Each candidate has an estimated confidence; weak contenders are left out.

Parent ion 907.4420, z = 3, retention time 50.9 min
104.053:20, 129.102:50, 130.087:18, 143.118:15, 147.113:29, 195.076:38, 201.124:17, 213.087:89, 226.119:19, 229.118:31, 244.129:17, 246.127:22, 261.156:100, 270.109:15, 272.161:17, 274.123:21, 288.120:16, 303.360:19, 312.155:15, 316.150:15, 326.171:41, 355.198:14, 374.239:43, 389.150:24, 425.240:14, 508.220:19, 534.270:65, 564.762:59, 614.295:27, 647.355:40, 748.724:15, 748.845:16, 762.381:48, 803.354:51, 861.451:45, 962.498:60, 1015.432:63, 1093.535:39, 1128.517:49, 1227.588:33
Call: DSTDRDLPDLVETGLMTVDLC(cam)INK
Match probability: 0.99
Not ruled out: -
Modified residues: carbamidomethylation on C21 | Molecular formula: C113H190N30O43S2 | Theoretical neutral mass: 2719.3044 Da | Intensity explained: 90% | Measured neutral mass: 2719.304 Da | Order not fixed by the main ion series: D1-L7, P8-D9, E12-L15
Annotated peaks:
y2 261.156
int PD 213.087
y4 534.270
b9 1015.432
y8 962.498
b10 2+ 564.762
b7 803.354
y1-H2O 129.102
b10 1128.517
y6 762.381
y7 861.451
y3 374.239
int DLP 326.171
y5 647.355
y9 1093.535
b11 1227.588
int DL 229.118
y1 147.113
b11 2+ 614.295
int DLC(cam) 389.150
int LC(cam)-CO 246.127
int LC(cam) 274.123
imm(M) 104.053
b9 2+ 508.220
y1-NH3 130.087
int TV 201.124
y2-NH3 244.129
int TGL 272.161
b14-H2O 2+ 748.845
int ETG 288.120
int TVD 316.150
int ETG-H2O 270.109
int PDLV 425.240

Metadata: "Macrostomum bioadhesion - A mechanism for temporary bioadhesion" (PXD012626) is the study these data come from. The sample was prepared from Macrostomum lignano. The sample: strain: DV1; material: adhesive footprints. The protease here was trypsin. Instrument used: Q Exactive. Fragmentation used: HCD.